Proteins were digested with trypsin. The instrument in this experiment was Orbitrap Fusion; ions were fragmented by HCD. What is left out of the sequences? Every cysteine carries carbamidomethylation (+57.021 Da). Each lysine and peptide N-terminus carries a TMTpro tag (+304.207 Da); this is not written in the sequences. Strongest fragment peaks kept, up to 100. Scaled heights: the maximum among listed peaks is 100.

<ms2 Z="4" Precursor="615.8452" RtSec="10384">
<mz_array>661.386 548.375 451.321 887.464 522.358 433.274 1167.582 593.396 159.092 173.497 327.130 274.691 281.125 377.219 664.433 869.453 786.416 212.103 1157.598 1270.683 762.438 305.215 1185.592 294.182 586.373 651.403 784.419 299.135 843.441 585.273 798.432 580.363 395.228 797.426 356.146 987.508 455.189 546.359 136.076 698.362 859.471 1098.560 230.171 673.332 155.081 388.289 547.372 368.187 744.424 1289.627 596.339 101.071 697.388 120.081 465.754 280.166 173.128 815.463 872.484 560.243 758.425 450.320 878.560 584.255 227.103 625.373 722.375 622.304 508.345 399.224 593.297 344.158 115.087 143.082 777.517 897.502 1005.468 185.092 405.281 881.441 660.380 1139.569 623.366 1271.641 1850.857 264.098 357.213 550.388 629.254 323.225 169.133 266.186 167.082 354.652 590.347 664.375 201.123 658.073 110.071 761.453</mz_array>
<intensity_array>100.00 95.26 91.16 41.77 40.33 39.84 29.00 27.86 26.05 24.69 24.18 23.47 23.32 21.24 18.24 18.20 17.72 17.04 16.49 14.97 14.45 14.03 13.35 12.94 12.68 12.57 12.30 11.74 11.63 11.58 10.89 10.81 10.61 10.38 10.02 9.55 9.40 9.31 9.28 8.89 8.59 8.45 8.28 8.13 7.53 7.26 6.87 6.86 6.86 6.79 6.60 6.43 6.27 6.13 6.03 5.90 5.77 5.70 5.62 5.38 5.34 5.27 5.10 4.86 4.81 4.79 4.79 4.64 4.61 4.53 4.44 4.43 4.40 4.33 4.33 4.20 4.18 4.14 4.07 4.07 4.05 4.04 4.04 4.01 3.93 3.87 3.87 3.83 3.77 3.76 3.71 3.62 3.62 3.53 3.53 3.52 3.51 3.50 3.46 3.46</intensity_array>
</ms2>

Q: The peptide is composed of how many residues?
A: 19 residues long.

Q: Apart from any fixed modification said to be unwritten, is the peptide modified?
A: No, nothing to report.

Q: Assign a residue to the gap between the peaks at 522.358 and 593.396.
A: Subtraction gives 71.038, which matches the residue mass of alanine (A) (71.037).

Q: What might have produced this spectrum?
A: QLDPGGDQSSPPVTLAAAK
Confidence: near certain, 99%
Next best: n/a

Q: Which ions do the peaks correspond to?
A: 661.386 b3+, 451.321 y1+, 522.358 y2+, 433.274 b1+, 593.396 y3+, 327.130 internal-DPGG, 664.433 y4+, 212.103 internal-PGG, 305.215 intact tag, 294.182 internal-PPV, 586.373 y9++, 798.432 b5-NH3+, 395.228 internal-PPVT, 987.508 b7+, 455.189 internal-PGGDQ, 546.359 b2+, 1289.627 b10+, 101.071 Imm-Q, 815.463 b5+, 872.484 b6+, 878.560 y6+, 777.517 y5+, 405.281 a1+, 357.213 internal-TLAA
Another precursor seems to contribute: DLGATWVVLGHSER (3+, m/z 615.34): 585.273 y5+, 590.347 b3+, 698.362 y6+, 762.438 b5+, 797.426 y7+